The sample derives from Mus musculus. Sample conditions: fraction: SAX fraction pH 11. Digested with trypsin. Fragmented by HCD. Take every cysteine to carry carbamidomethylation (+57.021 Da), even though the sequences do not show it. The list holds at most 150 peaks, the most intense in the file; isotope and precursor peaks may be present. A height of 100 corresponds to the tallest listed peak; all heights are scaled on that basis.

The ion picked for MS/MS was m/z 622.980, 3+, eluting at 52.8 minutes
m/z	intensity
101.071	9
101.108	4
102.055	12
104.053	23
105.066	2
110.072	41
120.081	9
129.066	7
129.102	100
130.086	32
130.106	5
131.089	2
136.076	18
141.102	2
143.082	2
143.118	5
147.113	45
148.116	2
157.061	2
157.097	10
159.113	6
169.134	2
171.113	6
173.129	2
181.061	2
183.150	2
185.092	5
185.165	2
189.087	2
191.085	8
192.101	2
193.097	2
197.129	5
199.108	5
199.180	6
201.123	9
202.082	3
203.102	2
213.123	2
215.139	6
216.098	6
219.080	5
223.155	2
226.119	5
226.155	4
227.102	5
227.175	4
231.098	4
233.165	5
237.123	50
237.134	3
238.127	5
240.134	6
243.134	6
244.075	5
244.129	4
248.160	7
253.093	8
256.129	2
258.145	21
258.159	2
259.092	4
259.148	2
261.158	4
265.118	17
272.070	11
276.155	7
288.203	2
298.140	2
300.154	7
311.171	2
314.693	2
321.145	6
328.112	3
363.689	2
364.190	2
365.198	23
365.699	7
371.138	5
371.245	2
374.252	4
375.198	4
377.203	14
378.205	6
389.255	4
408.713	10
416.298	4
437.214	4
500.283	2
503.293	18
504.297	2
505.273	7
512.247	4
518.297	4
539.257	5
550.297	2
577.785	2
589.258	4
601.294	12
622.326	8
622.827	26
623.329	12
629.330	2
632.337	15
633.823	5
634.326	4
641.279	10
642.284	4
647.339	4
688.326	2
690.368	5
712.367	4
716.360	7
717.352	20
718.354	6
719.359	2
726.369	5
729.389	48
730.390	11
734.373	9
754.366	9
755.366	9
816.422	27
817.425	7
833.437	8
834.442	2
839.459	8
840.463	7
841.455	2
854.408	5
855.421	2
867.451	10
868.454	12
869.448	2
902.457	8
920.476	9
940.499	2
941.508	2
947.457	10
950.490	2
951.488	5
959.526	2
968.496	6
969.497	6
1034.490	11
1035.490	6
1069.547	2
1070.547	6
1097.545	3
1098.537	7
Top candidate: KFLEESVSMSPEERAK (0.99)
Mods: none | Theoretical neutral mass: 1865.9193 Da | Matched intensity: 45% | Precursor neutral mass: 1865.918 Da
Assigned peaks: 101.108 a1, 102.055 imm(E), 104.053 imm(M), 120.081 imm(F), 129.102 y1-H2O, 130.086 y1-NH3, 130.106 y1-H2O 13C, 131.089 y1-NH3 13C, 147.113 y1, 148.116 y1 13C, 201.123 y2-NH3, 258.159 b2-H2O, 365.198 y6²⁺, 365.699 y6²⁺ 13C, 371.245 b3-H2O, 374.252 y3, 389.255 b3, 408.713 y7²⁺, 500.283 b4-H2O, 503.293 y4, 504.297 y4 13C, 512.247 internal-PEER, 518.297 b4, 629.330 b5-H2O, 632.337 y5, 647.339 b5, 712.367 y6-NH3, 716.360 b6-H2O, 717.352 b6-NH3, 718.354 b6-NH3 13C, 719.359 b6-NH3 13C2, 729.389 y6, 730.390 y6 13C, 734.373 b6, 816.422 y7, 817.425 y7 13C, 833.437 b7, 834.442 b7 13C, 902.457 b8-H2O, 920.476 b8, 947.457 y8, 1034.490 y9, 1035.490 y9 13C